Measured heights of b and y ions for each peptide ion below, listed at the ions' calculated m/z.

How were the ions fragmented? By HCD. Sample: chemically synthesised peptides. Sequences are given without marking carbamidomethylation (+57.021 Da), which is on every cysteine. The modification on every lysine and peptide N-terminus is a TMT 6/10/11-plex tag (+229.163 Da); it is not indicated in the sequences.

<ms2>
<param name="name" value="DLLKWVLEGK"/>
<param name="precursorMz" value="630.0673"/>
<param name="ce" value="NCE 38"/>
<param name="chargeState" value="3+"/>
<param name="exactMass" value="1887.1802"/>
<x>345.197 376.276 433.297 458.281 464.815 557.855 562.340 571.365 607.389 659.418 663.931 675.424 715.960 728.452 756.963 772.502 774.492 928.623 960.572 1114.703 1213.771 1326.855</x>
<intensity>4699 1300 7001 2400 7299 8798 5800 2199 9999 2199 3798 8700 1500 2500 400 2700 3200 300 1999 200 200 100</intensity>
<assignment>"b1" "y1" "y2" "b2" "b4(2+)" "b5(2+)" "y3" "b3" "b6(2+)" "y7(2+)" "b7(2+)" "y4" "y8(2+)" "b8(2+)" "b9(2+)" "y9(2+)" "y5" "b4" "y6" "b5" "b6" "b7"</assignment>
</ms2>

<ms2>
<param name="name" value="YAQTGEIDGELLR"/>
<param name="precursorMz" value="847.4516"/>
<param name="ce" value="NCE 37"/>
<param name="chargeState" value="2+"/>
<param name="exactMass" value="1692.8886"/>
<x>175.119 288.203 351.693 393.234 401.287 408.235 464.271 530.330 587.351 592.329 693.377 702.378 815.462 879.441 944.505 992.525 1001.526 1102.574 1107.552 1164.573 1230.632 1293.616 1301.670 1406.700</x>
<intensity>6201 400 300 3300 2099 300 2199 200 9999 2300 1000 2900 3000 2800 1600 1000 1000 1200 2099 600 700 1400 1800 400</intensity>
<assignment>"y1" "y2" "y6(2+)" "b1" "y3" "y7(2+)" "b2" "y4" "y5" "b3" "b4" "y6" "y7" "b6" "y8" "b7" "y9" "y10" "b8" "b9" "y11" "b10" "y12" "b11"</assignment>
</ms2>

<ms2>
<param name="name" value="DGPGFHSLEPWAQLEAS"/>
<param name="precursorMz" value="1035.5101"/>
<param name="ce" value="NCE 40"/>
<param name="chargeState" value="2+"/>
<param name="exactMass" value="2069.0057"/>
<x>106.050 177.087 345.197 402.219 499.271 520.772 556.293 585.293 633.819 684.333 703.361 726.859 762.378 826.407 840.420 927.452 1040.536 1169.579 1452.711</x>
<intensity>408 408 4387 1429 510 2244 3061 9999 4387 204 8773 816 1735 612 5201 3572 2449 5714 306</intensity>
<assignment>"y1" "y2" "b1" "b2" "b3" "b8(2+)" "b4" "b9(2+)" "b10(2+)" "y12(2+)" "b5" "b11(2+)" "b12(2+)" "b13(2+)" "b6" "b7" "b8" "b9" "b11"</assignment>
</ms2>

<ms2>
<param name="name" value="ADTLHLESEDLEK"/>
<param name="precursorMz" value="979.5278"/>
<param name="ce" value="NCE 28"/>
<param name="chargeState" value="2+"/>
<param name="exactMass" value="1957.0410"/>
<x>301.207 376.276 416.234 505.318 517.282 618.402 630.366 664.848 727.372 733.429 767.425 771.914 829.428 862.472 880.509 949.504 1009.552 1078.547 1096.584 1191.631 1225.626 1328.690 1340.653 1441.774 1453.737 1542.821 1582.780 1657.848</x>
<intensity>1500 6801 7900 2199 3798 9999 8100 1100 700 2500 6699 900 1000 1200 5600 6401 4699 5497 600 5400 1700 6899 5800 1400 900 2700 1500 400</intensity>
<assignment>"b1" "y1" "b2" "y2" "b3" "y3" "b4" "y9(2+)" "b11(2+)" "y4" "b5" "y11(2+)" "y12(2+)" "y5" "b6" "y6" "b7" "y7" "b8" "y8" "b9" "y9" "b10" "y10" "b11" "y11" "b12" "y12"</assignment>
</ms2>

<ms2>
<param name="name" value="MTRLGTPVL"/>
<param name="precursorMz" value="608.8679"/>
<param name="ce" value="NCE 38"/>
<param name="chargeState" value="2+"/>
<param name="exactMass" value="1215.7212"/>
<x>132.102 231.170 328.223 361.211 366.225 394.736 428.766 429.271 445.260 493.786 543.321 618.359 731.444 755.477 788.465 856.525 889.513 1085.634</x>
<intensity>1146 1979 7499 2500 521 1666 208 729 4582 4480 9999 833 208 417 521 1979 2500 417</intensity>
<assignment>"y1" "y2" "y3" "b1" "b4(2+)" "b5(2+)" "y8(2+)" "y4" "b6(2+)" "b7(2+)" "b8(2+)" "b3" "b4" "y7" "b5" "y8" "b6" "b8"</assignment>
</ms2>

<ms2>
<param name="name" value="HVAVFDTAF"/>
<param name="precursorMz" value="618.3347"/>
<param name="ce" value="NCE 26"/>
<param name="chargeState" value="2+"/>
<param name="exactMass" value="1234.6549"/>
<x>166.086 237.123 318.705 338.171 367.229 392.239 449.753 453.198 466.298 500.277 535.795 537.335 600.266 636.403 783.471 898.498 999.546 1070.583</x>
<intensity>1400 1800 1800 400 600 1600 7001 400 600 9999 2199 1999 200 5600 1800 1800 800 800</intensity>
<assignment>"y1" "y2" "b4(2+)" "y3" "b1" "b5(2+)" "b6(2+)" "y4" "b2" "b7(2+)" "b8(2+)" "b3" "y5" "b4" "b5" "b6" "b7" "b8"</assignment>
</ms2>

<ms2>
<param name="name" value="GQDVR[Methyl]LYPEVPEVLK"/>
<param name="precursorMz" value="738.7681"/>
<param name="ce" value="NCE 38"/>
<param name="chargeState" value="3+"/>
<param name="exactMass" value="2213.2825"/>
<x>287.192 376.276 400.235 407.765 415.250 456.777 489.360 530.277 538.309 570.347 588.428 629.346 651.356 700.890 717.471 749.417 813.938 814.524 843.014 863.472 913.592 920.014 964.556 1042.635 1075.610 1139.687 1301.705 1400.774 1626.869</x>
<intensity>300 3798 800 1500 500 400 2700 9999 900 500 2600 700 5497 2300 1100 400 1999 6201 7797 1000 900 300 200 200 300 1300 1000 800 300</intensity>
<assignment>"b1" "y1" "b5(2+)" "y5(2+)" "b2" "b6(2+)" "y2" "b3" "b7(2+)" "y8(2+)" "y3" "b4" "b9(2+)" "b10(2+)" "y4" "b11(2+)" "b12(2+)" "y5" "y12(2+)" "b13(2+)" "y6" "b14(2+)" "y14(2+)" "y7" "b7" "y8" "b9" "b10" "b12"</assignment>
</ms2>

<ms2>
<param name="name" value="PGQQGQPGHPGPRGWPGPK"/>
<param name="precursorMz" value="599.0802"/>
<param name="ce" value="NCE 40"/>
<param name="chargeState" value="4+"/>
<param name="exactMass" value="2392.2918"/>
<x>237.168 314.205 376.276 384.244 472.268 473.328 512.303 530.350 562.332 585.320 590.843 607.317 627.403 639.369 640.362 697.383 707.899 736.410 784.936 813.482 825.442 870.503 877.476 979.516 1116.575 1277.732</x>
<intensity>400 200 1999 1600 100 1500 3100 1000 800 100 900 200 2700 9999 3899 2400 700 800 3401 200 2700 400 300 1300 200 400</intensity>
<assignment>"y2(2+)" "y4(2+)" "y1" "b2" "y11(3+)" "y2" "b3" "y3" "y8(2+)" "y15(3+)" "y9(2+)" "b10(2+)" "y4" "y10(2+)" "b4" "b5" "y11(2+)" "y12(2+)" "y13(2+)" "y5" "b6" "y6" "y15(2+)" "b8" "b9" "y10"</assignment>
</ms2>

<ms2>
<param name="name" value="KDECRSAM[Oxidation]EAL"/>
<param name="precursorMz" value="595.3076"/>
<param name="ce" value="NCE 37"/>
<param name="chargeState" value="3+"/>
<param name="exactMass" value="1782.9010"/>
<x>132.102 203.139 294.218 351.731 416.252 574.318 653.353 726.871 791.392 826.910</x>
<intensity>600 400 100 1200 300 9999 100 100 200 100</intensity>
<assignment>"y1" "y2" "b1(2+)" "b2(2+)" "b3(2+)" "b5(2+)" "b7(2+)" "b8(2+)" "b9(2+)" "b10(2+)"</assignment>
</ms2>

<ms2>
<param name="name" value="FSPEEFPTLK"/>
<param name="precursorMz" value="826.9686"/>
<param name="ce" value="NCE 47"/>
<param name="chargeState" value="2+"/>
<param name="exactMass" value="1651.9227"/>
<x>376.276 377.239 464.271 489.360 561.323 590.407 687.460 690.366 819.409 834.529 966.477</x>
<intensity>9101 200 9999 4199 500 1899 5600 3899 3300 800 600</intensity>
<assignment>"y1" "b1" "b2" "y2" "b3" "y3" "y4" "b4" "b5" "y5" "b6"</assignment>
</ms2>

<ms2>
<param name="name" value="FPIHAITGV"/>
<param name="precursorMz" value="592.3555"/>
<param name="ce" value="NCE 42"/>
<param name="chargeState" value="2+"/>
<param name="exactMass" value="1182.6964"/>
<x>118.086 175.108 276.155 362.721 377.239 398.239 474.291 587.375 724.434 795.471</x>
<intensity>100 300 300 6699 1999 1500 1000 9999 500 200</intensity>
<assignment>"y1" "y2" "y3" "b4(2+)" "b1" "b5(2+)" "b2" "b3" "b4" "b5"</assignment>
</ms2>